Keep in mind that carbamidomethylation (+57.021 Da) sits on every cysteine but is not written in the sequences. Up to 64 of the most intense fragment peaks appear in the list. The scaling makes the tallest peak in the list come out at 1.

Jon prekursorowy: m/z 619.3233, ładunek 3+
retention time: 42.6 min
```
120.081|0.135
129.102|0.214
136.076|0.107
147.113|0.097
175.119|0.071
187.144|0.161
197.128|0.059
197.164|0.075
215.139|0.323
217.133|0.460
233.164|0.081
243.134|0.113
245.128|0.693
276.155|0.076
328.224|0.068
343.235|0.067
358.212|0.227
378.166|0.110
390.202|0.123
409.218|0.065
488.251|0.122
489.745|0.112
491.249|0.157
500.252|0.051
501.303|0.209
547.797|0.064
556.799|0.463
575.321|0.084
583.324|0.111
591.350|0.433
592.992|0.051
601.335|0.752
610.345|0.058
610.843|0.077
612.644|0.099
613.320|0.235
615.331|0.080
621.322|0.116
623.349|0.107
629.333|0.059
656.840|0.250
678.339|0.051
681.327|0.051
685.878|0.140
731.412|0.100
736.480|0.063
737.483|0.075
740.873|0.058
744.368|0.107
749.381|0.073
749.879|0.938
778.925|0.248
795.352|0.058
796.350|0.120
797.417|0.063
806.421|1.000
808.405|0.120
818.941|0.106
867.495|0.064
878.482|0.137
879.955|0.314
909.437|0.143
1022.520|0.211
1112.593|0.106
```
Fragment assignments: 147.113: y1 +K, 276.155: y2 +E, 501.303: y4 +PK, 731.412: y6 +MV, 878.482: y7 +F, 1112.593: y9 +PH, 556.799: y9++, 621.322: y10++ +E, 656.840: y11++ +A, 749.879: y12++ +W, 500.252: y12+++, 806.421: y13++ +I, 879.955: y14++ +F, 245.128: b2 +PF, 358.212: b3 +I, 615.331: b5 +WA, 744.368: b6 +E, 489.745: b8++ +PH, 678.339: b11++ +FMV, 129.102: y1-H2O, 547.797: y9-H2O++, 740.873: y12-H2O++, 797.417: y13-H2O++, 217.133: a2, 613.320: precursor-H2O+++, 197.128: int(VP), 120.081: imm(F)
Rank 1: PFIWAEPHFMVPKEK (0.99)
Monoisotopic mass: 1854.9491 Da | Stretches of unproven order: P7-H8, M10-V11, P12-K13

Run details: Recorded for this sample: run type: standard. How were the ions fragmented? By HCD. The sample consists of synthetic peptides.